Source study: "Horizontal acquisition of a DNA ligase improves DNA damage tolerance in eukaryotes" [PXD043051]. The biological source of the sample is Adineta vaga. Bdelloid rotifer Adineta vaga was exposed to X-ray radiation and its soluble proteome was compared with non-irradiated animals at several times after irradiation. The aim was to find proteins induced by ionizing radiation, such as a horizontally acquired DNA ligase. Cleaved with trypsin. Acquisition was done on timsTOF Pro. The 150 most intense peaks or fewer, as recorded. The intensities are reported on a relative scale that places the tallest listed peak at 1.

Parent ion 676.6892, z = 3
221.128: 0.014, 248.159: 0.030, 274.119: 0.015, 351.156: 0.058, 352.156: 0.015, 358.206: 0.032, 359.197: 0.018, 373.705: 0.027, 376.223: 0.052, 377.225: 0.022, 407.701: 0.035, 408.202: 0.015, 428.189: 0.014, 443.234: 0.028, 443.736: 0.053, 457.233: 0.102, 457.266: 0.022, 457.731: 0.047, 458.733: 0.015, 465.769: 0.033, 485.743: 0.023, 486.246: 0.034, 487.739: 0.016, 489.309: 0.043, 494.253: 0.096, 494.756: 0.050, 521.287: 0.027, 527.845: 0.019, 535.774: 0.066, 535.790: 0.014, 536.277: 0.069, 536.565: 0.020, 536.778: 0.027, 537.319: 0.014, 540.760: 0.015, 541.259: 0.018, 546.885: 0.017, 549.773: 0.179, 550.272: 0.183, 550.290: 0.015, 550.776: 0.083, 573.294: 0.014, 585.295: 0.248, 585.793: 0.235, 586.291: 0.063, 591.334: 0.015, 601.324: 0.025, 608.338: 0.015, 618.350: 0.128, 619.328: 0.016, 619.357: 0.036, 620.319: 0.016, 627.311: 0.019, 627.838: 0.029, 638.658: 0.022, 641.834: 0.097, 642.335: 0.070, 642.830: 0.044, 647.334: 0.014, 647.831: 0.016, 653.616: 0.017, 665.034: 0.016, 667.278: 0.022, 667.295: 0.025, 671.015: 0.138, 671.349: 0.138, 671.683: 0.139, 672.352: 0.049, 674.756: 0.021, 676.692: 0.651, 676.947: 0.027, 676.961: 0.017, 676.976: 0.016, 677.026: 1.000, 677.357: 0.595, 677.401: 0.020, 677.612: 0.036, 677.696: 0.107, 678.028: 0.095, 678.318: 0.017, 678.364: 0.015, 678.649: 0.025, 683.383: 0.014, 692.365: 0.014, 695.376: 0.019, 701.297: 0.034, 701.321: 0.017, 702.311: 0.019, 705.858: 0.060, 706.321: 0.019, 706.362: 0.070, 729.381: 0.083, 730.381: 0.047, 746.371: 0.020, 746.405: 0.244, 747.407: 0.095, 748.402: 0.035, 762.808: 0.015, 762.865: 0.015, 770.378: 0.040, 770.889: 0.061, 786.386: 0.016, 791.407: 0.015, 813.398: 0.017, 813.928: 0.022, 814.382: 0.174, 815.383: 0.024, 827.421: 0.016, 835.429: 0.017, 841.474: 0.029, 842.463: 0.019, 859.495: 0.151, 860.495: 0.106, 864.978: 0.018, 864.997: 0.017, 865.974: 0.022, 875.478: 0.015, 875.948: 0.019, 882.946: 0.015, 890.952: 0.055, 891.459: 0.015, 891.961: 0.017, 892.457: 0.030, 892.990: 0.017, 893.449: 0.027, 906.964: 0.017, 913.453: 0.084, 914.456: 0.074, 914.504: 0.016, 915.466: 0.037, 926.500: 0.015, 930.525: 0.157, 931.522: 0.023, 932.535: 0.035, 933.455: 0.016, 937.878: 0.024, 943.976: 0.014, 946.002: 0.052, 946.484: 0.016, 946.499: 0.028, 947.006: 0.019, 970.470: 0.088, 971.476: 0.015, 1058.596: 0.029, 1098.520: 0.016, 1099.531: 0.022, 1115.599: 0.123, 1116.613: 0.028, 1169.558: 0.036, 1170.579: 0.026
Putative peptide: HYREDLVGQALQELQTK
Chance of being right: 99%
PTMs: none | Calculated mass: 2027.0436 Da | Bonds covered: 13 of 16 | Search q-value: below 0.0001 | Order taken from the database: Y2-R3, E4-D5, T16-K17
Fragment matches: 248.16 y2 | 376.22 y3 | 489.31 y4 | 618.35 y5 | 746.41 y6 | 373.71 y6 2+ | 859.50 y7 | 930.53 y8 | 465.77 y8 2+ | 1058.60 y9 | 1115.60 y10 | 946.00 y16 2+ | 457.23 b3 | 701.30 b5 | 351.16 b5 2+ | 814.38 b6 | 407.70 b6 2+ | 913.45 b7 | 970.47 b8 | 485.74 b8 2+ | 1098.52 b9 | 549.77 b9 2+ | 1169.56 b10 | 585.30 b10 2+ | 641.83 b11 2+ | 705.86 b12 2+ | 770.38 b13 2+ | 890.95 b15 2+ | 358.21 y3-H2O | 359.20 y3-NH3 | 601.32 y5-NH3 | 729.38 y6-NH3 | 841.47 y7-H2O | 842.46 y7-NH3 | 521.29 y9-NH3 2+ | 540.76 b9-H2O 2+ | 541.26 b9-NH3 2+ | 786.39 a6 | 671.02 prec-NH3 3+ | 676.69 prec 3+ | 377.23 y3 isotope | 408.20 b6 2+ isotope | 550.27 b9 2+ isotope | 550.78 b9 2+ 2nd isotope | 585.79 b10 2+ isotope | 586.29 b10 2+ 2nd isotope | 619.36 y5 isotope | 642.34 b11 2+ isotope | 671.35 prec-NH3 3+ isotope | 671.68 prec-NH3 3+ 2nd isotope | 706.36 b12 2+ isotope | 730.38 y6-NH3 isotope | 747.41 y6 isotope | 815.38 b6 isotope | 860.50 y7 isotope | 891.46 b15 2+ isotope | 891.96 b15 2+ 2nd isotope | 892.46 b15 2+ 3rd isotope | 914.46 b7 isotope | 915.47 b7 2nd isotope | 931.52 y8 isotope | 946.50 y16 2+ isotope | 947.01 y16 2+ 2nd isotope | 971.48 b8 isotope | 1099.53 b9 isotope